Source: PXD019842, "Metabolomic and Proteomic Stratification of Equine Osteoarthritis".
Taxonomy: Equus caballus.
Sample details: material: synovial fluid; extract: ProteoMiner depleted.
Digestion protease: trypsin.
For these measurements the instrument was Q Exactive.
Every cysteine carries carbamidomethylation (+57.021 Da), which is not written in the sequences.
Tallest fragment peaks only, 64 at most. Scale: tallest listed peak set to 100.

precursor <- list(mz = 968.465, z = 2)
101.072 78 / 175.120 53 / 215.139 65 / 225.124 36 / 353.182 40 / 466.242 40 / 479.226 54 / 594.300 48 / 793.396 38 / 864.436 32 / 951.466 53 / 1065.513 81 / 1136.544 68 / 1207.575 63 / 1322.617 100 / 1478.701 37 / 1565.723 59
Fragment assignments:
* 101.072 = imm Q
* 175.120 = y1
* 215.139 = a2
* 225.124 = b2-H2O
* 353.182 = b3-H2O
* 466.242 = y3
* 594.300 = y4
* 793.396 = y6
* 864.436 = y7
* 951.466 = y8
* 1065.513 = y9
* 1136.544 = y10
* 1207.575 = y11
* 1322.617 = y12
* 1478.701 = y14
* 1565.723 = y15
Possible peptides:
1. ELQSGVDAANSAAQQYQR [high, 99%]
Modified residues: none
Chemical formula: C79H126N26O31
Calculated monoisotopic mass: 1934.9082 Da
Intensity explained: 94%
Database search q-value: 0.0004
Organism: Equus caballus
Cleavage: one end was not made by the enzyme